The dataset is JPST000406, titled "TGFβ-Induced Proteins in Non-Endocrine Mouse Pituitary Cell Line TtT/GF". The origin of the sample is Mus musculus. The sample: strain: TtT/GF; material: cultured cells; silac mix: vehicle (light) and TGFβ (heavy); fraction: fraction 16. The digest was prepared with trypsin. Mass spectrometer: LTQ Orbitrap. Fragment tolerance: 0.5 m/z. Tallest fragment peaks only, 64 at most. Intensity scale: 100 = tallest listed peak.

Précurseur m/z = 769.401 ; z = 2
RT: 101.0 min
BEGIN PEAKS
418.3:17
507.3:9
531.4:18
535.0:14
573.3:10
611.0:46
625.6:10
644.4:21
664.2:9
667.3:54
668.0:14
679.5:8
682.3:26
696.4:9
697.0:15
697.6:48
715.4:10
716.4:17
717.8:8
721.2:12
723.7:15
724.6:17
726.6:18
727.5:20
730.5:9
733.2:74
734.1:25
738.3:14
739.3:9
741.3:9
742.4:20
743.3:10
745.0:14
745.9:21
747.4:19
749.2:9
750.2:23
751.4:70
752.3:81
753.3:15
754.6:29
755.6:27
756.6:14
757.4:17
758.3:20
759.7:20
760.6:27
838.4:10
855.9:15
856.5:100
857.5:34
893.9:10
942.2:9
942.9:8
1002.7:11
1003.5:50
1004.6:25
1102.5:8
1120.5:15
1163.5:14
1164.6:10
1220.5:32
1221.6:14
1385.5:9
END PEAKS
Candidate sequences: {"GFLGC[Carbamidomethyl]FPDIIGAHK[Label:13C(6)]": "high"}
Calculated mass: 1536.7854 Da
Share of listed intensity explained: 37%
Cleavages seen: 8 of 13
Protein: Sorting nexin-9 (Snx9, Q91VH2)
Location: 498-511
Species: Mus musculus
Order not shown by the fragments: G1-F2, P7-D8, G11-K14
Ion assignments: 418.3 = y4, 507.3 = a5, 531.4 = y5, 611.0 = y11^2, 644.4 = y6, 667.3 = y12^2, 682.3 = b6, 760.6 = prec-H2O^2, 856.5 = y8, 857.5 = y8 M+1, 1003.5 = y9, 1004.6 = y9 M+1, 1102.5 = b10-H2O, 1120.5 = b10, 1163.5 = y10, 1164.6 = y10 M+1, 1220.5 = y11, 1221.6 = y11 M+1